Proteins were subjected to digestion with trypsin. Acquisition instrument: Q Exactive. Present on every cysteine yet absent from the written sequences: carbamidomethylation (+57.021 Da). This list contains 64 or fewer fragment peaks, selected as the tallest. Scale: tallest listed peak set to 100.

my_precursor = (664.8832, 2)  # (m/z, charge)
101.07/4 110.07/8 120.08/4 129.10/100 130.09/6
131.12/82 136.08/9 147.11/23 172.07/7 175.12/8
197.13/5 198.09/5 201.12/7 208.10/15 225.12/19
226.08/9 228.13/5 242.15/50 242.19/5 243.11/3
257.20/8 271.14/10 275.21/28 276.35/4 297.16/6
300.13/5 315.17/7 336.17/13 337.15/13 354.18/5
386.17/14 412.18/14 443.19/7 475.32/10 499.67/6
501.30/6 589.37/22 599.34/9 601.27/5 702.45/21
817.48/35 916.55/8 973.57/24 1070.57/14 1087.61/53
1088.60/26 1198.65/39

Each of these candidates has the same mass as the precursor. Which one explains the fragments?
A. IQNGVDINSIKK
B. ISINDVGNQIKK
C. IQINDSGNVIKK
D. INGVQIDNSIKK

Selected: A, IQNGVDINSIKK. Matched ions (b and y): 10 for A, 3 for B, 4 for C and 6 for D.

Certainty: 99%
Peak assignments:
  147.11 y1
  275.21 y2
  475.32 y4
  589.37 y5
  702.45 y6
  817.48 y7
  916.55 y8
  973.57 y9
  1087.61 y10
  242.15 b2
  129.10 y1-H2O
  130.09 y1-NH3
  257.20 y2-H2O
  1198.65 y11-NH3
  599.34 y11-H2O++
  225.12 b2-NH3
  172.07 internal-NG
  201.12 internal-SI
  228.13 internal-IN
  242.19 internal-IK
  243.11 internal-QN
  271.14 internal-NGV
  297.16 internal-INS-H2O
  300.13 internal-QNG
  315.17 internal-INS
  386.17 internal-NGVD
  101.07 immonium Q